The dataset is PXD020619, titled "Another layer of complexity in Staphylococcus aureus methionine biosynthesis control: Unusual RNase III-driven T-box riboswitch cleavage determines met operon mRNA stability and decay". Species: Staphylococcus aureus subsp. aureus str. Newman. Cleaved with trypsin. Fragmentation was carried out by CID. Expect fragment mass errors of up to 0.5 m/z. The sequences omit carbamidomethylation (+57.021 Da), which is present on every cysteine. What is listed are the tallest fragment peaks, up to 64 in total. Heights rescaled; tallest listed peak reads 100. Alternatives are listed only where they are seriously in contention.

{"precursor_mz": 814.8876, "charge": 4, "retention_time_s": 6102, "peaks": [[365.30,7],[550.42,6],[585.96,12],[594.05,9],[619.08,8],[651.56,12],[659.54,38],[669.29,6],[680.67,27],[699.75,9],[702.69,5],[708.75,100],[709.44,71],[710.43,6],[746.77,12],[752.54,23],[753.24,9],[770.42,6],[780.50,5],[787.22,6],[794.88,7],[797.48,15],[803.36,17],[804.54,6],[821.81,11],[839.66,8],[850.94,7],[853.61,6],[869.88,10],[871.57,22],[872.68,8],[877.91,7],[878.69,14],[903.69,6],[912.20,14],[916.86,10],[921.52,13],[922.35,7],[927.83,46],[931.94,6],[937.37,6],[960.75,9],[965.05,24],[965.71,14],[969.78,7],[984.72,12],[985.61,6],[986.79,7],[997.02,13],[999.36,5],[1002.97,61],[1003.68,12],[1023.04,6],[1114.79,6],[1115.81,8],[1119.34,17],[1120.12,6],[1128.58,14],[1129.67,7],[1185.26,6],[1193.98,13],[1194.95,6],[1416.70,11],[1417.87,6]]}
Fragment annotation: 365.30 y3 | 550.42 y5 | 651.56 y6 | 708.75 y7 | 871.57 y8 | 702.69 y13^2+ | 594.05 b10^2+ | 659.54 b11^2+ | 1416.70 b12 | 821.81 b14^2+ | 585.96 b15^3+ | 927.83 b16^2+ | 619.08 b16^3+ | 680.67 b18^3+ | 1193.98 b21^2+ | 965.05 b26^3+ | 853.61 y8-H2O | 912.20 y17-H2O^2+ | 1119.34 b20-H2O^2+ | 797.48 a7 | 869.88 b23^3+ or b15-NH3^2+ | 984.72 b17^2+ or y9-H2O | 1417.87 b12 13C
Putative IDs:
- HTTQHGYTEMMVPQLVNADTMYGTGQLPK[Label:13C(6)15N(2)] 0.99
Modified residues: a heavy SILAC label on K29
Monoisotopic mass: 3255.5242 Da
Precursor error: -0.9 ppm
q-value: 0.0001
Protein match: Serine--tRNA ligase (serS, A6QD48)
Residues: 185-213
Taxon: Staphylococcus aureus
Stretches of unproven order: H1-M10, P13-Q14, N17-A18, D19-M21, G25-Q26, L27-K29